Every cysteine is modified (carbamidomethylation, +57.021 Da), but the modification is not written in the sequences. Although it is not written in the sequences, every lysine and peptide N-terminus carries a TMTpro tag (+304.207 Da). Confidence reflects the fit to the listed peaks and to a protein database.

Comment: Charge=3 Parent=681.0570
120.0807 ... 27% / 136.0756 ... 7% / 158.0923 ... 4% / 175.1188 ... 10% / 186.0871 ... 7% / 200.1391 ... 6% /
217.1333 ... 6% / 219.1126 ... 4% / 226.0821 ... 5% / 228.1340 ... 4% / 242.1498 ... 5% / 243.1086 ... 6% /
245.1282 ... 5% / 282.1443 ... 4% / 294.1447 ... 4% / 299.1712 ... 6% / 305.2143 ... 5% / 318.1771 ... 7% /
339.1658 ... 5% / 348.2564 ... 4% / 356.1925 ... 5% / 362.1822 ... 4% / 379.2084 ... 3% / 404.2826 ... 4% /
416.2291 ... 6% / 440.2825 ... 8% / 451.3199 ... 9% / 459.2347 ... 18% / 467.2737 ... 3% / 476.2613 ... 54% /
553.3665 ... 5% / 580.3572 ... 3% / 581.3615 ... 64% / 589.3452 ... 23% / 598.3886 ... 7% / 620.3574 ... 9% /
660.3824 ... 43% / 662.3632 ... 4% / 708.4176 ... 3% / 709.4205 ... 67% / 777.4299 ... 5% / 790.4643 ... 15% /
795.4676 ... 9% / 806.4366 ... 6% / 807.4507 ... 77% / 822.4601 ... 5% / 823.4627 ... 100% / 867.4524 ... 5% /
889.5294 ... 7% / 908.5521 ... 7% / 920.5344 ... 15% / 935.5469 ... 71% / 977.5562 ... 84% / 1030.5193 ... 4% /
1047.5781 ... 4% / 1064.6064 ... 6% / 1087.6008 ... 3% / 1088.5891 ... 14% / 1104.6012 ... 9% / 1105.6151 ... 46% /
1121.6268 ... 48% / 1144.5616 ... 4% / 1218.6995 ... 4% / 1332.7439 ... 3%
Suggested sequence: YIQNLQGLFALPFGR, almost certain, 99%
Molecular formula: C91[13C]7H150N22[15N]2O23 | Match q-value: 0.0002 | Source protein: E3 ubiquitin-protein ligase TRIP12 (Trip12, F1LP64) | Position in protein: 1702-1716
Annotated peaks: b4 at 823.4627; y9 at 977.5562; y7 at 807.4507; b3 at 709.4205; b2 at 581.3615; y4 at 476.2613; b7 at 1121.6268; y10 at 1105.6151; y6 at 660.3824; imm(F) at 120.0807; y5 at 589.3452; y4-NH3 at 459.2347; y8 at 920.5344; y10-NH3 at 1088.5891; y1 at 175.1188; b7-NH3 at 1104.6012; a4 at 795.4676; a1 at 440.2825; imm(Y) at 136.0756; int(QG) at 186.0871; int(QN) at 243.1086; int(PF-CO) at 217.1333; int(LQG) at 299.1712; b4-NH3 at 806.4366; b6 at 1064.6064; int(NL-CO) at 200.1391; int(IQ) at 242.1498; tag ion at 305.2143; a2 at 553.3665; int(IQN) at 356.1925; int(PF) at 245.1282; y11 at 1218.6995; int(FA) at 219.1126; y1-NH3 at 158.0923; int(NL) at 228.1340; y3-NH3 at 362.1822; b6-NH3 at 1047.5781; y3 at 379.2084; y12 at 1332.7439

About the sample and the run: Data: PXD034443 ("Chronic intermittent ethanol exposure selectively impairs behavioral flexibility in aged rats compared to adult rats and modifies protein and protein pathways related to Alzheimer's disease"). The sample analysed here came from Rattus norvegicus. Sample conditions: material: hippocampus; time: aged (70 weeks old at start); tmt mix: ethanol gavage and water gavage rats; fraction: 17. Digestion protease: trypsin. Mass spectrometer used: Q Exactive HF.